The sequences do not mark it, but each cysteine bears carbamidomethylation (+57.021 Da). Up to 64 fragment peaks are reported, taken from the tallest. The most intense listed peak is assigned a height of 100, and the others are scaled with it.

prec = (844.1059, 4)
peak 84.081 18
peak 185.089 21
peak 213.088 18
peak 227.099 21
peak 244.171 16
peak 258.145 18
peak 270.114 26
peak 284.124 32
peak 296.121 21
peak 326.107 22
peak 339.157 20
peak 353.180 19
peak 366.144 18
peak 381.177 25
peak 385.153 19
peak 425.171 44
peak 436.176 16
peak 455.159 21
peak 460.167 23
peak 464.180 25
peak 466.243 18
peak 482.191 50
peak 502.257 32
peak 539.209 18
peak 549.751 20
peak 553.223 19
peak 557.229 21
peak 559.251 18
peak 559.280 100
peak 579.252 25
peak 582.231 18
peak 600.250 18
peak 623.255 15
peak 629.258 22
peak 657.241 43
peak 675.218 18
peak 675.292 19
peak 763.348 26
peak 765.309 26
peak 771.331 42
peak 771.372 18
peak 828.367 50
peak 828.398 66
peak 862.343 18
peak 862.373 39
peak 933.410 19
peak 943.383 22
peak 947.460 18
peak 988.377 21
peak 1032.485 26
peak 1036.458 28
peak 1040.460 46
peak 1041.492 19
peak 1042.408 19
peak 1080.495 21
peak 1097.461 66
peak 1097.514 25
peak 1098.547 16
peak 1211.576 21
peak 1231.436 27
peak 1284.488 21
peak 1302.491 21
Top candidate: GGGGDMAEPSEAGDAPPDDGPPGELGPDGPDGPEEK, probable
Elemental formula: C138H205N37O60S; Calculated monoisotopic mass: 3372.3848 Da; Bonds covered: 9 of 35; Organism: Homo sapiens; Residues whose order the peaks leave open: G1-E11, A12-D14, P16-L25, G29-D31, P33-K36
Marked peaks:
502.257,y4
559.280,y5
828.367,y8
943.383,y9
1040.460,y10
1097.461,y11
1036.458,y21^2+
988.377,b11
1231.436,b14
1302.491,b15
258.145,y2-18
326.107,b5-18
657.241,b8-18
1284.488,b15-18
284.124,int DAP
381.177,int DAPP
482.191,int PPDDG
539.209,int PDGPDG
84.081,imm. K-17

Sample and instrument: The biological material was derived from Homo sapiens. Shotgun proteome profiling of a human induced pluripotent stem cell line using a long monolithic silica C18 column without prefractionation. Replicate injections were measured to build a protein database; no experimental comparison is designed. Recorded for this sample: material: induced pluripotent stem cells; strain: 32R1-P32. Proteins were proteolysed with trypsin. The instrument in this experiment was TripleTOF 5600.